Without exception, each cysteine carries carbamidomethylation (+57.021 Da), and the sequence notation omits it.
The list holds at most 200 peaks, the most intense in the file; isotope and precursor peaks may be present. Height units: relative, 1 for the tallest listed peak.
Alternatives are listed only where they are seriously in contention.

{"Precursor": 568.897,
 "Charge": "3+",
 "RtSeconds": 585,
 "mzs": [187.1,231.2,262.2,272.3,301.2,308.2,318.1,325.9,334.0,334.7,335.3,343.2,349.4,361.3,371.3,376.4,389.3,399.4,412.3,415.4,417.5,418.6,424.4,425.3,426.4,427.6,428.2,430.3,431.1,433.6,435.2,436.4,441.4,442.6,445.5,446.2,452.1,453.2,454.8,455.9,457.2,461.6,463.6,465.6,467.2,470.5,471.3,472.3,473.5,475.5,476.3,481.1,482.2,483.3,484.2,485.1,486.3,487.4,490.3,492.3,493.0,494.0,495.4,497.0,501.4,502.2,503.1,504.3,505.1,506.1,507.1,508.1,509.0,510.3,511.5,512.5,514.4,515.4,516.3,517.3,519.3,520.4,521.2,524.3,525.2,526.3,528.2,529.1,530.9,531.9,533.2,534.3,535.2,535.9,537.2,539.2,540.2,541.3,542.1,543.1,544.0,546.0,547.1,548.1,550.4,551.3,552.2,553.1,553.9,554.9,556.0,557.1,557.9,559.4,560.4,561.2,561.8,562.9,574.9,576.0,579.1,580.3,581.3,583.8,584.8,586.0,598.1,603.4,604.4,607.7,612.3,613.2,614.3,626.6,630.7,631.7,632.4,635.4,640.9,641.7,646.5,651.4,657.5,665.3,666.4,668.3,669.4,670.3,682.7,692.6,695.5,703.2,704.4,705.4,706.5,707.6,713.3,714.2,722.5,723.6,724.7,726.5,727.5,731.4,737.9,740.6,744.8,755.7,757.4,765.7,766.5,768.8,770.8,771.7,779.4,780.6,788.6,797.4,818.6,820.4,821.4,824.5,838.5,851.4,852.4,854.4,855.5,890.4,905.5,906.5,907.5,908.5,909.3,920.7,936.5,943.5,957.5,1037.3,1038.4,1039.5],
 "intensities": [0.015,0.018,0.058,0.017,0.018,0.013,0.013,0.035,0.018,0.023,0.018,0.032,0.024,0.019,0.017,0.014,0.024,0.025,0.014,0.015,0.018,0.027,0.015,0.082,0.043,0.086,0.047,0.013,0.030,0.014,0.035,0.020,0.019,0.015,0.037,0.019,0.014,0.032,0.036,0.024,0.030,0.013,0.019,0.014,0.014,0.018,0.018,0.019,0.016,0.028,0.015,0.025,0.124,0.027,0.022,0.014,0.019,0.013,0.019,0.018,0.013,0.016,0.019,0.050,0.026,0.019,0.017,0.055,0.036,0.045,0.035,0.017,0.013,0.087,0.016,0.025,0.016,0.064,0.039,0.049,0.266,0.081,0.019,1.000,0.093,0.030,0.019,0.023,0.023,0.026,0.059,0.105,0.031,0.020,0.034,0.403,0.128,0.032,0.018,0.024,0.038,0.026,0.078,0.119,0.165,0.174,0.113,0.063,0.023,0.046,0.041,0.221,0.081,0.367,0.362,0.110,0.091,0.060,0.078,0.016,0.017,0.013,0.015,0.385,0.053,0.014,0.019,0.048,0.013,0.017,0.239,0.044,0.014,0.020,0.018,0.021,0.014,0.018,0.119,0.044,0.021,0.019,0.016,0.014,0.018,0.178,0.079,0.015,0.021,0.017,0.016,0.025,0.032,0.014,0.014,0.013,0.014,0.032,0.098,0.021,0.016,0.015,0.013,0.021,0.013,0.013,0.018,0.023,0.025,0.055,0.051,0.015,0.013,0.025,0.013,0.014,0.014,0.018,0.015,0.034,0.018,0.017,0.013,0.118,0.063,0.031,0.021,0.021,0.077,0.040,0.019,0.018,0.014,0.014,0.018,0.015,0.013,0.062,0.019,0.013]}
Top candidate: RDYDDGEGEEGGYSR
Confidence: 99%
Intensity explained: 29%
Source protein: Probable eukaryotic initiation factor 4A (LINJ_35_3150, A4IBK1)
Protein positions: 237-251
Measured neutral mass: 1703.669 Da
Annotated peaks: 539.2 = y5; 583.8 = b10 2+; 519.3 = b9 2+; 612.3 = b11 2+; 668.3 = y6; 550.4 = b4; 540.2 = y5 M+1; 482.2 = y4; 640.9 = b12 2+; 851.4 = b7; 722.5 = b13 2+ or b6; 510.3 = b9-H2O 2+; 427.6 = y8 2+; 425.3 = y3; 669.4 = y6 M+1; 852.4 = b7 M+1; 262.2 = y2; 435.2 = b3; 854.4 = y8; 483.3 = y4 M+1; 855.5 = y8 M+1

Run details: This one is from Leishmania infantum. Digestion enzyme: trypsin. The mass spectrometer used was LTQ Orbitrap Velos, with CID as the fragmentation method. Expect fragment mass errors of up to 0.5 m/z.